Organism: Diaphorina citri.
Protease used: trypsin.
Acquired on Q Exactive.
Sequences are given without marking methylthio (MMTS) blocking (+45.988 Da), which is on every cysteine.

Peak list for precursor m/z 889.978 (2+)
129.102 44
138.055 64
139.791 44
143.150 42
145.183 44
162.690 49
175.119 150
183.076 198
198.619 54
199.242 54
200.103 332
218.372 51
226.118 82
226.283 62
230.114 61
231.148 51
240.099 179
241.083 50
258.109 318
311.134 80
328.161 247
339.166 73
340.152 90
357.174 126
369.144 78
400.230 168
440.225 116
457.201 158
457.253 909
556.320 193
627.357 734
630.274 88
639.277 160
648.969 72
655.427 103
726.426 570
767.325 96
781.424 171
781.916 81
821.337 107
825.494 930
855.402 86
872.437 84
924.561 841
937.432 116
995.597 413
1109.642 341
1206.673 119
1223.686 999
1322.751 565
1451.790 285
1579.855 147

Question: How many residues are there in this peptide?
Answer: 18 residues long.

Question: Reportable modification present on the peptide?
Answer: No, there is none to report.

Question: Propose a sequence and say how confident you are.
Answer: AQQEVNNAVVVAVGPGAR
Assignment confidence: 99%

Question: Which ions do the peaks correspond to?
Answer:
mz,ion
175.119,y1
400.230,y4
457.253,y5
556.320,y6
627.357,y7
726.426,y8
825.494,y9
924.561,y10
995.597,y11
1109.642,y12
1223.686,y13
1322.751,y14
1451.790,y15
1579.855,y16
200.103,b2
328.161,b3
457.201,b4
855.402,b8
440.225,y5-NH3
781.424,y16-H2O++
781.916,y16-NH3++
183.076,b2-NH3
311.134,b3-NH3
767.325,b7-NH3
937.432,b9-NH3
226.118,int PGA
230.114,int QE-CO
240.099,int QE-H2O
258.109,int QE
339.166,int QEV-H2O
357.174,int QEV

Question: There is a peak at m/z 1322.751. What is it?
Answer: m/z 1322.751 is labelled y14, which refers to the last 14 residues (VNNAVVVAVGPGAR), charge 1+.

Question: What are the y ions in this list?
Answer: y1, y4, y5, y6, y7, y8, y9, y10, y11, y12, y13, y14, y15 and y16.

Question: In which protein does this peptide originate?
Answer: 10 kDa heat shock protein, mitochondrial (LOC103505344, A0A1S4E6N7), residues 44 to 61.

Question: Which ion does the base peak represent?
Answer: What appears at m/z 1223.686 is y13, namely the last 13 residues (NNAVVVAVGPGAR), charge 1+.